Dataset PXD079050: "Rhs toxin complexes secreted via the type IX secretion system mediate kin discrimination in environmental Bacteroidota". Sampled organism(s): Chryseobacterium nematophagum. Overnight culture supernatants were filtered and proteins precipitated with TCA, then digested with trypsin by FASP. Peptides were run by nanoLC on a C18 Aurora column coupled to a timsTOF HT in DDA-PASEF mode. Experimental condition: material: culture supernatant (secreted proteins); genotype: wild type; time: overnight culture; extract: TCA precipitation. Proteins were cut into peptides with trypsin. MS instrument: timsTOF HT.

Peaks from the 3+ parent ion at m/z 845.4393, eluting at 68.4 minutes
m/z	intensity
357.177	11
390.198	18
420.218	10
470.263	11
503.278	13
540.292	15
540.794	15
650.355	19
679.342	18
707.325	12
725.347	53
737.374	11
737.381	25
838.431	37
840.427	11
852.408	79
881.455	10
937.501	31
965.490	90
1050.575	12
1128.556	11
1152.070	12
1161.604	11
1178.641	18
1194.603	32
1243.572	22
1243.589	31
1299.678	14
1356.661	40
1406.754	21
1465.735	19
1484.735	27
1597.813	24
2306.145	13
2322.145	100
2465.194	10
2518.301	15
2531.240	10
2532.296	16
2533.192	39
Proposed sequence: VIPIDENGVLQLDYLDSFLNEK [0.99]
Molecular formula: C115H180N26O38 | Cleavages seen: 13 of 21 | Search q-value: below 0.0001
Peaks accounted for: {"internal QLD": 357.177, "y3+": 390.198, "internal LQLD": 470.263, "y4+": 503.278, "y5+": 650.355, "y6+": 737.381, "b8+": 838.431, "y14-NH3++": 840.427, "y7+": 852.408, "b9+": 937.501, "y8+": 965.490, "b10+": 1050.575, "y9+": 1128.556, "b11-NH3+": 1161.604, "b11+": 1178.641, "y10+": 1243.589, "y11+": 1356.661, "b13+": 1406.754, "y12+": 1484.735, "y13+": 1597.813, "y20+": 2322.145}